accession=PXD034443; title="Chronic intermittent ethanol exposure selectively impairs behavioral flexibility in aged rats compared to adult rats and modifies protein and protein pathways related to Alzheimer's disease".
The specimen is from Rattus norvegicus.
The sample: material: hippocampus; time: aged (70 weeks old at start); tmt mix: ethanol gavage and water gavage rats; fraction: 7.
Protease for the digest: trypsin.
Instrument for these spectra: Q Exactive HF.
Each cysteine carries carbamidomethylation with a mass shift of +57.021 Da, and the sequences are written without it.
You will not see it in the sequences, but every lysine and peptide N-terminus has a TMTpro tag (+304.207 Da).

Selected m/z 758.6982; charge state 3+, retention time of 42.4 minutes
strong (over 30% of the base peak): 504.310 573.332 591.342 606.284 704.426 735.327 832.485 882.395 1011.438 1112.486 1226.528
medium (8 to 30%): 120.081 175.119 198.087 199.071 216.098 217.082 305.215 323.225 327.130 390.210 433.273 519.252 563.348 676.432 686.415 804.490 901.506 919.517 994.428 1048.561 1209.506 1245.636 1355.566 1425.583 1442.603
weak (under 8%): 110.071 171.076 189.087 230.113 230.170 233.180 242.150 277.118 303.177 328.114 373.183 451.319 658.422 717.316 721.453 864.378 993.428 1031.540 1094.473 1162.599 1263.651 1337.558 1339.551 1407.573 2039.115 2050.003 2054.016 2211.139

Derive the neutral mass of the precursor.
The value is 2273.073 Da, the product of (m/z − 1.00728) and 3.

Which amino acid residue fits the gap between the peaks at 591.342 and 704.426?
The residue matching the gap of 113.084 is leucine or isoleucine (L/I), residue mass 113.084.

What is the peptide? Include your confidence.
QASLQSENTEFESESQR
Match probability: 99%

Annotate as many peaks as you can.
591.34 -> b3 | 882.40 -> y7 | 704.43 -> b4 | 573.33 -> b3-H2O | 832.49 -> b5 | 606.28 -> y5 | 1011.44 -> y8 | 735.33 -> y6 | 1226.53 -> y10 | 504.31 -> b2 | 1112.49 -> y9 | 433.27 -> b1 | 686.42 -> b4-H2O | 1442.60 -> y12 | 919.52 -> b6 | 1209.51 -> y10-NH3 | 390.21 -> y3 | 1425.58 -> y12-NH3 | 1048.56 -> b7 | 216.10 -> int QS | 175.12 -> y1 | 676.43 -> a4 | 901.51 -> b6-H2O | 198.09 -> int QS-H2O | 1245.64 -> b9-H2O | 120.08 -> F immonium | 519.25 -> y4 | 199.07 -> int SE-H2O | 1355.57 -> y11 | 305.22 -> cleaved tag | 563.35 -> a3 | 217.08 -> int SE | 804.49 -> a5 | 1162.60 -> b8 | 1263.65 -> b9 | 1094.47 -> y9-H2O | 717.32 -> y6-H2O | 1031.54 -> b7-NH3 | 864.38 -> y7-H2O | 1337.56 -> y11-H2O | 277.12 -> int EF | 242.15 -> int LQ | 373.18 -> y3-NH3 | 303.18 -> y2 | 993.43 -> y8-H2O | 189.09 -> int SE-CO

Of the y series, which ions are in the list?
y1, y2, y3, y4, y5, y6, y7, y8, y9, y10, y11 and y12.

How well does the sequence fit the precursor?
The m/z should be 758.6984 in theory, so the error is -0.2 ppm.

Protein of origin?
Melanoma inhibitory activity protein 2 (Mia2, A0A8I5ZSK4), residues 965 to 981.